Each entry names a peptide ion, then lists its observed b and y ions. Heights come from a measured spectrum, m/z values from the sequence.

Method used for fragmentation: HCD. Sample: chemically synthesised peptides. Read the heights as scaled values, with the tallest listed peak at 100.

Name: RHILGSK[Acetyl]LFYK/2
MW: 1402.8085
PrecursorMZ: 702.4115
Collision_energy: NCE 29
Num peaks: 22
147.113 44 y1
310.176 67 y2
407.251 9 b3
417.751 53 b7 2+
457.245 38 y3
474.293 63 b8 2+
520.335 15 b4
547.827 50 b9 2+
570.329 12 y4
577.357 4 b5
624.361 3 y10 2+
629.359 16 b10 2+
664.389 3 b6
827.466 2 y6
834.494 31 b7
884.488 11 y7
947.578 62 b8
997.572 10 y8
1094.647 100 b9
1110.656 4 y9
1247.715 11 y10
1257.710 35 b10

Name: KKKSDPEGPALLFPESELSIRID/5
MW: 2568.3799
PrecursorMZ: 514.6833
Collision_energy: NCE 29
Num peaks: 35
129.102 22 b2 2+
134.045 15 y1
247.129 6 y2
258.661 2 y4 2+
294.179 2 b5 2+
302.177 6 y5 2+
358.719 5 y6 2+
385.292 1 b3
403.230 23 y3
435.738 8 b8 2+
471.270 1 b13 3+
484.264 5 b9 2+
516.314 36 y4
519.783 56 b10 2+
576.325 100 b11 2+
579.804 53 y10 2+
587.351 6 b5
603.346 85 y5
632.867 95 b12 2+
653.338 14 y11 2+
684.404 2 b6
706.401 62 b13 2+
716.430 19 y6
813.446 3 b7
814.436 1 y22 3+
819.448 8 b15 2+
845.473 5 y7
862.965 3 b16 2+
870.468 2 b8
927.486 5 b17 2+
932.505 19 y8
1038.558 1 b10
1061.547 7 y9
1158.600 2 y10
1264.726 1 b12

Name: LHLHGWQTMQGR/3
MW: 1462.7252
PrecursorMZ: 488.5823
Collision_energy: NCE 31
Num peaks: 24
175.119 10 y1
232.140 12 y2
246.123 2 y4 2+
251.150 67 b2
279.661 5 b5 2+
296.647 2 y5 2+
360.199 36 y3
364.234 14 b3
372.701 15 b6 2+
436.730 23 b7 2+
487.254 7 b8 2+
491.239 47 y4
501.293 5 b4
550.756 20 y9 2+
558.315 10 b5
592.287 100 y5
607.298 12 y10 2+
675.828 14 y11 2+
720.346 36 y6
744.394 15 b6
872.453 6 b7
906.425 6 y7
963.447 19 y8
1100.505 6 y9

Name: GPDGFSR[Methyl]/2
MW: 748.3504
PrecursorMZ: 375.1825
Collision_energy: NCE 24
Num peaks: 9
155.081 27 b2
189.135 3 y1
270.108 19 b3
276.167 12 y2
327.130 3 b4
346.672 54 y6 2+
423.235 13 y3
480.257 54 y4
595.283 100 y5

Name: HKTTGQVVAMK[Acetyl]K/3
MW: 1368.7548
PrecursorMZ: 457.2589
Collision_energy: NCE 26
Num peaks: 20
147.113 5 y1
260.152 3 y4 2+
266.161 3 b2
309.686 12 y5 2+
317.218 19 y2
327.172 14 b6 2+
367.209 1 b3
376.706 47 b7 2+
426.240 11 b8 2+
448.259 33 y3
461.759 3 b9 2+
468.257 3 b4
519.296 100 y4
525.278 4 b5
612.332 1 b11 2+
616.855 3 y11 2+
618.364 85 y5
653.337 30 b6
717.433 23 y6
752.405 27 b7

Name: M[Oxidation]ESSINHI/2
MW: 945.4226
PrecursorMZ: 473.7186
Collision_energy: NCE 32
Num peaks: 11
132.102 16 y1
269.161 87 y2
277.085 45 b2
364.117 13 b3
383.204 72 y3
451.149 6 b4
496.288 30 y4
583.320 42 y5
670.352 100 y6
678.276 15 b6
799.394 24 y7

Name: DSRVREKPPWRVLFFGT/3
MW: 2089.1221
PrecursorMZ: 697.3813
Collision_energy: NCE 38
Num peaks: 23
120.066 94 y1
177.087 41 y2
203.066 24 b2
307.672 47 b5 2+
324.155 12 y3
359.167 18 b3
372.193 41 b6 2+
436.241 100 b7 2+
484.767 12 b8 2+
610.335 29 y10 2+
614.337 12 b5
626.333 12 b10 2+
674.382 18 y11 2+
683.376 18 y6
743.379 18 b6
810.460 12 b13 2+
839.477 12 y7
866.488 29 y14 2+
883.994 18 b14 2+
986.039 6 b16 2+
1025.557 12 y8
1122.609 47 y9
1219.662 47 y10

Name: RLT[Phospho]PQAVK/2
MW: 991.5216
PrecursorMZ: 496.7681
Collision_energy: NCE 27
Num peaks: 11
147.113 48 y1
246.181 18 y2
270.192 20 b2
317.218 11 y3
338.663 7 b5 2+
374.181 15 b6 2+
451.206 24 b3
542.330 100 y5
676.318 21 b5
747.355 38 b6
846.423 42 b7

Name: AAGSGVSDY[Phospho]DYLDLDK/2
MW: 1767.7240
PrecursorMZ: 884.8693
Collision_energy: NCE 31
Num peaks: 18
143.081 12 b2
147.113 14 y1
200.103 10 b3
262.140 14 y2
287.135 8 b4
344.156 15 b5
375.224 16 y3
443.225 9 b6
490.251 39 y4
603.335 16 y5
663.760 13 y10 2+
766.398 20 y6
881.425 13 y7
1124.455 16 y8
1239.482 22 y9
1326.514 100 y10
1425.582 11 y11
1482.604 14 y12

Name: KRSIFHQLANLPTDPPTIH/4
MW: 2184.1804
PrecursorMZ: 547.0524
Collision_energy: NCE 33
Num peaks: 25
156.077 62 y1
234.134 2 y4 2+
269.161 8 y2
282.661 32 y5 2+
337.535 1 b8 3+
370.208 3 y3
385.227 11 b6 2+
399.228 3 b10 3+
439.224 7 y8 2+
449.256 27 b7 2+
467.261 24 y4
469.274 2 b12 3+
505.798 20 b8 2+
541.317 29 b9 2+
564.314 92 y5
598.338 100 b10 2+
632.388 10 b5
654.880 55 b11 2+
677.378 1 b18 3+
679.341 4 y6
769.447 7 b6
780.389 3 y7
811.444 3 b14 2+
877.441 3 y8
897.505 2 b7

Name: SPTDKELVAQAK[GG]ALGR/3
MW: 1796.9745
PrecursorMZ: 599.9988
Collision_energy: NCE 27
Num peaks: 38
175.119 9 y1
185.092 15 b2
232.140 46 y2
286.140 3 b3
329.703 15 y5 2+
345.224 27 y3
365.222 32 y6 2+
386.198 7 b7 2+
401.167 7 b4
416.262 76 y4
429.251 16 y7 2+
435.732 13 b8 2+
464.770 36 y8 2+
471.251 13 b9 2+
514.304 8 y9 2+
529.262 7 b5
535.280 24 b10 2+
570.798 9 b11 2+
635.367 2 y11 2+
658.304 7 b6
658.399 68 y5
691.867 15 b12 2+
699.415 9 y12 2+
727.386 9 b13 2+
729.437 100 y6
756.928 11 y13 2+
771.388 39 b7
783.928 12 b14 2+
807.452 36 y14 2+
812.439 5 b15 2+
857.495 39 y7
870.457 49 b8
928.532 33 y8
941.494 40 b9
1027.601 4 y9
1069.552 14 b10
1140.589 11 b11
1269.727 1 y11